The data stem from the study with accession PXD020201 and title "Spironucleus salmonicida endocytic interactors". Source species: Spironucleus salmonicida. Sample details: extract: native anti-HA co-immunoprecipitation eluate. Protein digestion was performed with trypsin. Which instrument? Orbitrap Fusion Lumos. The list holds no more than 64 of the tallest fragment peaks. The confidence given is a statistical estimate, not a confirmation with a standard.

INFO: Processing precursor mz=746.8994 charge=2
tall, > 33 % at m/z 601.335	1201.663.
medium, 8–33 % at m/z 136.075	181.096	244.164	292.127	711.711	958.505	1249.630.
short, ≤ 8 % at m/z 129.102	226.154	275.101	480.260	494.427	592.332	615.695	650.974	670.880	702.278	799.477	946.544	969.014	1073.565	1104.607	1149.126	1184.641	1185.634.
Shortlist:
1) YQPGTFTNRLAPK (prob. 0.90)
Mass error: +0.6 ppm; Matched intensity: 75%; Species: Spironucleus salmonicida; Order not shown by the fragments: Y1-Q2, G4-T5, T7-A11, P12-K13
Peak labels:
129.102 → y1-H2O
136.075 → Imm-Y
226.154 → y2-H2O
244.164 → y2
275.101 → b2-NH3
292.127 → b2
592.332 → y11-H2O++
601.335 → y11++
799.477 → y7
946.544 → y8
1104.607 → y10
1184.641 → y11-NH3
1201.663 → y11
1249.630 → b11